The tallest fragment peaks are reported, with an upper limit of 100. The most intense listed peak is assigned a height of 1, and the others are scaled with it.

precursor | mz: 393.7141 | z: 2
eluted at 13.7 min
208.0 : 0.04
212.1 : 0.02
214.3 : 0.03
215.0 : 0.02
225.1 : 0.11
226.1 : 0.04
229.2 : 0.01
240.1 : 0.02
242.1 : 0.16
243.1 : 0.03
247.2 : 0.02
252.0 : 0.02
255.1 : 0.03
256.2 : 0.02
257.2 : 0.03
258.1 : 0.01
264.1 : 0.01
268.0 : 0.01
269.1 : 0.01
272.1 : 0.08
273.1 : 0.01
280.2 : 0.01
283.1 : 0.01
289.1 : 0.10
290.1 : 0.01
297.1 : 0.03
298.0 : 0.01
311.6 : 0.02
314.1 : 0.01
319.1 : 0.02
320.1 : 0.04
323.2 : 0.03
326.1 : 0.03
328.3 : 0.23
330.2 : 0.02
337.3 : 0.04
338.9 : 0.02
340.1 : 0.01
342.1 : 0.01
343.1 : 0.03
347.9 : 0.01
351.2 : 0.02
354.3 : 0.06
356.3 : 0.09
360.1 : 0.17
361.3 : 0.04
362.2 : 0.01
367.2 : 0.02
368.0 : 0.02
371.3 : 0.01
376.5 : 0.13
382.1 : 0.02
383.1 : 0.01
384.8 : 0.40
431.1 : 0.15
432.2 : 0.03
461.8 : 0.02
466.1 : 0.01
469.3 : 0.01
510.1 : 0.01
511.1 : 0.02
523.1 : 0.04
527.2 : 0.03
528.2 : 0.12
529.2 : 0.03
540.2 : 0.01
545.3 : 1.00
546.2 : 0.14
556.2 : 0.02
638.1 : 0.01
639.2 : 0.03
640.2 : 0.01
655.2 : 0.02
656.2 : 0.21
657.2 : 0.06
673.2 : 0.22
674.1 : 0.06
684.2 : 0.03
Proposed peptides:
1. IQNAANR (prob. 99%)
Chemical formula: C31H55N13O11; Monoisotopic mass: 785.4144 Da; Cleavages seen: 5 of 6; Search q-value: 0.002; Measured neutral mass: 785.414 Da; Order taken from the database: N6-R7
Ions assigned: 545.3 (y5); 384.8 (precursor-18(2+)); 328.3 (a3); 673.2 (y6); 656.2 (y6-17); 360.1 (y3); 242.1 (b2); 431.1 (y4); 546.2 (y5 isotope); 528.2 (y5-17); 225.1 (b2-17); 289.1 (y2); 356.3 (b3); 272.1 (y2-17); 674.1 (y6 isotope); 657.2 (y6-17 isotope); 343.1 (y3-17); 214.3 (a2); 529.2 (y5-17 isotope); 432.2 (y4 isotope)

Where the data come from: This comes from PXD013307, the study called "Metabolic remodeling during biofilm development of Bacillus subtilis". Source organism: Bacillus subtilis subsp. subtilis NCIB 3610 = ATCC 6051 = DSM 10. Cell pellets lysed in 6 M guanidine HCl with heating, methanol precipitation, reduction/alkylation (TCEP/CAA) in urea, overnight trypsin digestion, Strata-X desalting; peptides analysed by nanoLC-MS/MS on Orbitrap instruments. Sample conditions: strain: NCIB 3610; material: pellicle biofilm cells; time: 32 h. For digestion, trypsin was used. Spectra were acquired by HCD fragmentation. Fragment m/z values are accurate only to about 0.5.